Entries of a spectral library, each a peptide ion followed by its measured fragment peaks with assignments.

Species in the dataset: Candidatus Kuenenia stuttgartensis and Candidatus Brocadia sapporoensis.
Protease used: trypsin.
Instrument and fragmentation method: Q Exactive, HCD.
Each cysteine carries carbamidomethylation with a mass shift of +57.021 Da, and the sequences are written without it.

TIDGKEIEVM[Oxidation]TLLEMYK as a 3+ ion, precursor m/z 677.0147
Mz=142.123, ab=7
Mz=143.118, ab=6
Mz=147.113, ab=12, assignment=y1
Mz=159.092, ab=4
Mz=166.086, ab=3
Mz=169.134, ab=4
Mz=175.120, ab=8
Mz=185.165, ab=2
Mz=186.124, ab=6, assignment=internal GK
Mz=187.145, ab=100, assignment=a2
Mz=193.097, ab=3
Mz=195.113, ab=2
Mz=197.129, ab=4, assignment=b2-H2O
Mz=199.181, ab=3, assignment=internal LL-CO
Mz=201.124, ab=8, assignment=internal ID-CO
Mz=204.135, ab=4
Mz=213.161, ab=3
Mz=215.140, ab=19, assignment=b2
Mz=221.093, ab=4
Mz=223.156, ab=3
Mz=226.120, ab=3
Mz=227.176, ab=3, assignment=internal LL
Mz=229.119, ab=4, assignment=internal ID
Mz=231.080, ab=2
Mz=234.125, ab=4
Mz=243.134, ab=8, assignment=internal EI
Mz=244.094, ab=4
Mz=251.151, ab=10
Mz=267.116, ab=4
Mz=269.108, ab=3
Mz=272.172, ab=3
Mz=283.141, ab=8
Mz=301.153, ab=6, assignment=internal DGK
Mz=310.178, ab=14, assignment=y2
Mz=336.121, ab=4
Mz=347.151, ab=6
Mz=350.220, ab=5
Mz=353.148, ab=4
Mz=400.205, ab=8
Mz=412.185, ab=7
Mz=430.195, ab=11, assignment=internal DGKE
Mz=441.219, ab=10, assignment=y3
Mz=463.306, ab=4
Mz=464.178, ab=2
Mz=513.290, ab=3
Mz=515.287, ab=3, assignment=b5
Mz=543.277, ab=5
Mz=552.255, ab=3, assignment=y4-H2O
Mz=570.261, ab=10, assignment=y4
Mz=612.357, ab=3
Mz=644.331, ab=4, assignment=b6
Mz=654.318, ab=2
Mz=672.327, ab=5
Mz=683.347, ab=10, assignment=y5
Mz=757.416, ab=3, assignment=b7
Mz=771.397, ab=3
Mz=796.427, ab=6, assignment=y6
Mz=854.436, ab=3
Mz=886.450, ab=6, assignment=b8
Mz=897.478, ab=10, assignment=y7
Mz=980.519, ab=4, assignment=y8-CH4SO
Mz=1079.576, ab=3
Mz=1209.628, ab=2
Mz=1321.719, ab=2, assignment=y11-CH4SO
Probability correct: 0.99

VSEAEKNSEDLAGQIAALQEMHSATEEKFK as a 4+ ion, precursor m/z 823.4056
Mz=229.120, ab=11, assignment=internal DL
Mz=240.135, ab=17
Mz=242.150, ab=15, assignment=internal QI
Mz=256.166, ab=23, assignment=internal IAA
Mz=257.126, ab=21, assignment=internal AGQ
Mz=272.174, ab=18
Mz=288.121, ab=10, assignment=internal SEA
Mz=294.182, ab=41, assignment=y2
Mz=298.141, ab=17, assignment=b3-H2O
Mz=299.172, ab=18, assignment=internal GQI
Mz=313.189, ab=10, assignment=internal QIA
Mz=370.211, ab=11, assignment=internal LAGQ
Mz=387.191, ab=11, assignment=b4
Mz=422.278, ab=23, assignment=y3
Mz=441.248, ab=10
Mz=488.242, ab=10
Mz=501.270, ab=10
Mz=516.236, ab=12, assignment=b5
Mz=534.265, ab=26
Mz=545.242, ab=38, assignment=b10++
Mz=551.322, ab=17, assignment=y4
Mz=563.296, ab=20
Mz=588.285, ab=10
Mz=601.778, ab=15, assignment=b11++
Mz=637.300, ab=11, assignment=b12++
Mz=644.325, ab=12, assignment=b6
Mz=647.346, ab=11
Mz=678.326, ab=11
Mz=723.844, ab=13, assignment=y12-H2O++
Mz=724.334, ab=23, assignment=y12-NH3++
Mz=732.840, ab=14, assignment=y12++
Mz=733.351, ab=10
Mz=758.372, ab=14, assignment=b7
Mz=774.334, ab=15
Mz=781.405, ab=16, assignment=y6
Mz=789.388, ab=26, assignment=y13++
Mz=848.428, ab=10
Mz=851.424, ab=13, assignment=y15-H2O++
Mz=852.456, ab=16, assignment=y7
Mz=860.426, ab=100, assignment=y15++
Mz=887.412, ab=11
Mz=903.379, ab=13
Mz=916.970, ab=39, assignment=y16++
Mz=939.483, ab=34, assignment=y8
Mz=972.485, ab=11, assignment=y17-NH3++
Mz=974.440, ab=10, assignment=b9
Mz=978.446, ab=9
Mz=990.400, ab=14
Mz=996.557, ab=12
Mz=1001.005, ab=10, assignment=y18-NH3++
Mz=1009.515, ab=29, assignment=y18++
Mz=1045.029, ab=11, assignment=y19++
Mz=1045.519, ab=20
Mz=1076.541, ab=37, assignment=y9
Mz=1089.474, ab=78, assignment=b10
Mz=1093.483, ab=9
Mz=1202.547, ab=15, assignment=b11
Mz=1207.584, ab=32, assignment=y10
Mz=1336.624, ab=26, assignment=y11
Mz=1338.649, ab=9
Mz=1447.669, ab=12, assignment=y12-NH3
Mz=1464.685, ab=13, assignment=y12
Mz=1577.754, ab=11, assignment=y13
Mz=1649.783, ab=9
Probability correct: 0.99

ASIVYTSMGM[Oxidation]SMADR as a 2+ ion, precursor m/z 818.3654
Mz=136.076, ab=18, assignment=imm(Y)
Mz=141.066, ab=3, assignment=b2-H2O
Mz=158.093, ab=3, assignment=y1-NH3
Mz=159.077, ab=6, assignment=b2
Mz=173.129, ab=4, assignment=internal SI-CO
Mz=175.120, ab=40, assignment=y1
Mz=185.166, ab=10, assignment=internal IV-CO
Mz=192.103, ab=3
Mz=201.124, ab=6, assignment=internal SI
Mz=213.161, ab=5, assignment=internal IV
Mz=226.155, ab=4
Mz=235.145, ab=12, assignment=internal VY-CO
Mz=237.124, ab=4, assignment=internal YT-CO
Mz=244.166, ab=3, assignment=a3
Mz=247.109, ab=3, assignment=internal YT-H2O
Mz=254.151, ab=100, assignment=b3-H2O
Mz=263.140, ab=10, assignment=internal VY
Mz=265.119, ab=6, assignment=internal YT
Mz=272.161, ab=46, assignment=b3
Mz=282.182, ab=5, assignment=internal SIV-H2O
Mz=290.147, ab=5, assignment=y2
Mz=300.193, ab=6, assignment=internal SIV
Mz=304.131, ab=7
Mz=322.141, ab=4
Mz=334.141, ab=4
Mz=341.183, ab=3
Mz=343.235, ab=13, assignment=a4
Mz=346.177, ab=5, assignment=internal VYT-H2O
Mz=353.221, ab=2, assignment=b4-H2O
Mz=355.199, ab=2
Mz=361.184, ab=7, assignment=y3
Mz=364.188, ab=3, assignment=internal VYT
Mz=371.230, ab=15, assignment=b4
Mz=372.193, ab=2
Mz=390.203, ab=5
Mz=403.200, ab=4
Mz=415.199, ab=3
Mz=417.215, ab=5
Mz=418.211, ab=2
Mz=445.249, ab=2
Mz=489.274, ab=3
Mz=492.226, ab=3, assignment=y4
Mz=531.256, ab=4
Mz=579.259, ab=6, assignment=y5
Mz=587.223, ab=3
Mz=595.254, ab=4
Mz=662.294, ab=5, assignment=y6-CH4SO
Mz=719.317, ab=31, assignment=y7-CH4SO
Mz=726.291, ab=4, assignment=y6
Mz=783.315, ab=21, assignment=y7
Mz=850.358, ab=18, assignment=y8-CH4SO
Mz=914.357, ab=9, assignment=y8
Mz=937.390, ab=35, assignment=y9-CH4SO
Mz=994.419, ab=2
Mz=1001.389, ab=19, assignment=y9
Mz=1020.432, ab=3
Mz=1038.438, ab=47, assignment=y10-CH4SO
Mz=1102.437, ab=23, assignment=y10
Mz=1183.489, ab=5
Mz=1201.502, ab=53, assignment=y11-CH4SO
Mz=1247.492, ab=3, assignment=y11-H2O
Mz=1265.502, ab=21, assignment=y11
Mz=1300.573, ab=13, assignment=y12-CH4SO
Mz=1364.571, ab=4, assignment=y12
Probability correct: 0.95

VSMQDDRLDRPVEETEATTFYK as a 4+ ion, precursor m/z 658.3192
Mz=185.093, ab=15
Mz=185.129, ab=12
Mz=187.109, ab=32, assignment=b2
Mz=191.086, ab=10
Mz=214.156, ab=8
Mz=244.094, ab=18
Mz=283.145, ab=12
Mz=291.168, ab=16
Mz=292.167, ab=16, assignment=y2-H2O
Mz=296.198, ab=15
Mz=310.177, ab=87, assignment=y2
Mz=314.209, ab=8
Mz=345.086, ab=8
Mz=413.277, ab=14
Mz=426.273, ab=13
Mz=457.248, ab=23, assignment=y3
Mz=479.231, ab=12
Mz=558.302, ab=15, assignment=y4
Mz=559.253, ab=10
Mz=566.262, ab=13
Mz=652.337, ab=11, assignment=y16+++
Mz=652.671, ab=15, assignment=y16+++ iso1
Mz=690.681, ab=19, assignment=y17+++
Mz=721.840, ab=8
Mz=729.336, ab=17
Mz=730.385, ab=19, assignment=y6
Mz=742.850, ab=8
Mz=766.038, ab=8
Mz=772.033, ab=12
Mz=785.891, ab=12, assignment=y13++
Mz=786.374, ab=15
Mz=815.389, ab=38, assignment=y20+++
Mz=835.893, ab=13, assignment=b14++
Mz=837.390, ab=10
Mz=838.403, ab=11
Mz=844.397, ab=100, assignment=y21+++
Mz=857.895, ab=11
Mz=859.417, ab=8, assignment=y7
Mz=901.408, ab=21
Mz=912.443, ab=13
Mz=936.925, ab=16
Mz=945.400, ab=25
Mz=950.953, ab=9, assignment=b16++
Mz=951.438, ab=11
Mz=961.410, ab=20
Mz=972.449, ab=8
Mz=978.442, ab=13
Mz=985.451, ab=16
Mz=994.459, ab=17
Mz=1015.964, ab=16
Mz=1023.979, ab=11
Mz=1028.972, ab=24
Mz=1037.973, ab=26
Mz=1054.002, ab=11
Mz=1067.990, ab=12
Mz=1075.490, ab=9
Mz=1089.507, ab=13, assignment=y9
Mz=1097.513, ab=25
Mz=1102.506, ab=10
Mz=1111.510, ab=28
Mz=1131.460, ab=10
Mz=1179.047, ab=15
Mz=1193.041, ab=9
Mz=1193.543, ab=14
Probability correct: 0.98

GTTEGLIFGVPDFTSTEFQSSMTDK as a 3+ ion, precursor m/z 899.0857
Mz=120.081, ab=63, assignment=imm(F)
Mz=129.102, ab=18, assignment=y1-H2O
Mz=130.086, ab=13, assignment=y1-NH3
Mz=147.112, ab=18, assignment=y1
Mz=171.076, ab=9
Mz=185.092, ab=27, assignment=internal PD-CO
Mz=203.102, ab=9, assignment=internal TT
Mz=205.097, ab=10, assignment=internal FG
Mz=213.086, ab=100, assignment=internal PD
Mz=221.128, ab=7, assignment=internal FT-CO
Mz=224.102, ab=13
Mz=231.097, ab=18, assignment=internal TE
Mz=231.112, ab=7, assignment=internal FT-H2O
Mz=233.164, ab=9, assignment=internal IF-CO
Mz=242.113, ab=14, assignment=b3-H2O
Mz=249.123, ab=9, assignment=internal FT
Mz=261.159, ab=11, assignment=internal IF
Mz=262.139, ab=24, assignment=y2
Mz=270.107, ab=6, assignment=internal TEG-H2O
Mz=276.133, ab=13, assignment=internal FQ
Mz=288.118, ab=15, assignment=internal TEG
Mz=300.118, ab=8
Mz=300.154, ab=7, assignment=internal EGL
Mz=318.180, ab=20, assignment=internal IFG
Mz=332.159, ab=12
Mz=353.144, ab=7
Mz=360.154, ab=43, assignment=internal PDF
Mz=363.186, ab=37, assignment=y3
Mz=371.155, ab=10, assignment=b4-H2O
Mz=373.207, ab=6
Mz=389.253, ab=7
Mz=401.202, ab=8, assignment=internal TEGL
Mz=410.166, ab=6
Mz=428.176, ab=7, assignment=b5-H2O
Mz=433.207, ab=8
Mz=443.191, ab=29
Mz=461.202, ab=24, assignment=internal PDFT
Mz=494.226, ab=21, assignment=y4
Mz=514.249, ab=6
Mz=523.250, ab=22
Mz=530.223, ab=12
Mz=531.276, ab=8, assignment=a6
Mz=541.260, ab=28, assignment=b6-H2O
Mz=548.234, ab=8, assignment=internal PDFTS
Mz=559.271, ab=11, assignment=b6
Mz=581.258, ab=29, assignment=y5
Mz=613.260, ab=8
Mz=636.333, ab=9
Mz=654.344, ab=12, assignment=b7-H2O
Mz=668.290, ab=56, assignment=y6
Mz=672.354, ab=6, assignment=b7
Mz=760.313, ab=6
Mz=778.338, ab=6, assignment=y7-H2O
Mz=779.322, ab=18, assignment=y7-NH3
Mz=796.348, ab=22, assignment=y7
Mz=943.416, ab=56, assignment=y8
Mz=957.501, ab=8, assignment=b10-H2O
Mz=1054.449, ab=7, assignment=y9-H2O
Mz=1072.458, ab=22, assignment=y9
Mz=1173.506, ab=24, assignment=y10
Mz=1260.539, ab=33, assignment=y11
Mz=1361.587, ab=18, assignment=y12
Mz=1508.654, ab=8, assignment=y13
Mz=1720.734, ab=10, assignment=y15
Probability correct: 0.99